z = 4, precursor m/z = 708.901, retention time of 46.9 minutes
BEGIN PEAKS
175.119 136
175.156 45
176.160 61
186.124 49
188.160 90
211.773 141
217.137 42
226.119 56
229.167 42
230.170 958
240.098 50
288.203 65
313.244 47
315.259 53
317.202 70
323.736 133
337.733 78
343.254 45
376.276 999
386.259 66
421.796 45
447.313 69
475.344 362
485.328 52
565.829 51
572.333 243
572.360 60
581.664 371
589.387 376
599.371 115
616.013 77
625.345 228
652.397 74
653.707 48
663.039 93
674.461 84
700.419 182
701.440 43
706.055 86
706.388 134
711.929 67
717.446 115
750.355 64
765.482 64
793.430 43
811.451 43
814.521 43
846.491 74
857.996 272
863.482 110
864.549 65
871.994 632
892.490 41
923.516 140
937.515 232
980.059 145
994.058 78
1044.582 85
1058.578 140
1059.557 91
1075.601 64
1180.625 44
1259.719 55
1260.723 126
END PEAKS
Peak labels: 376.276 y1, 475.344 y2, 589.387 y3, 717.446 y4, 846.491 y5, 317.202 b1, 674.461 b2, 337.733 b2(2+), 386.259 b3(2+), 871.994 b12(2+), 581.664 b12(3+), 937.515 b13(2+), 625.345 b13(3+), 994.058 b14(2+), 663.039 b14(3+), 1058.578 b15(2+), 706.055 b15(3+), 572.360 y3-NH3, 700.419 y4-NH3, 599.371 b7-NH3(2+), 711.929 b9-NH3(2+), 863.482 b12-NH3(2+), 226.119 int. PQ, 230.170 intact tag, 706.388 b15(3+) M+1
First choice: [+229.1629]-SK[+229.1629]PVTSRPQSSEMLEQNVK[+229.1629]
Estimated probability: 99%
Modifications: a TMT 6/10/11-plex tag on the N-terminus, a TMT 6/10/11-plex tag on K2 and a TMT 6/10/11-plex tag on K19
Formula: C113[13C]12H213N30[15N]3O38S
Intensity explained: 65%
Bond coverage: 10 of 18
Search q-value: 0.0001
Protein match: NADH dehydrogenase (Ubiquinone) flavoprotein 3 (Ndufv3, Q91WP8)
Probably co-isolated: [+229.1629]-ITAHLVHELR, 2+, precursor 709.43. Ions: 175.119 y1, 288.203 y2, 652.397 b4, 765.482 b5, 864.549 b6, 1075.601 y9

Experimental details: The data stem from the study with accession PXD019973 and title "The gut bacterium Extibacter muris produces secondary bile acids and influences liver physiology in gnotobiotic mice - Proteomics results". organism=Mus musculus. Experimental condition: material: liver. Digestion enzyme: trypsin. Instrument used: Q Exactive HF.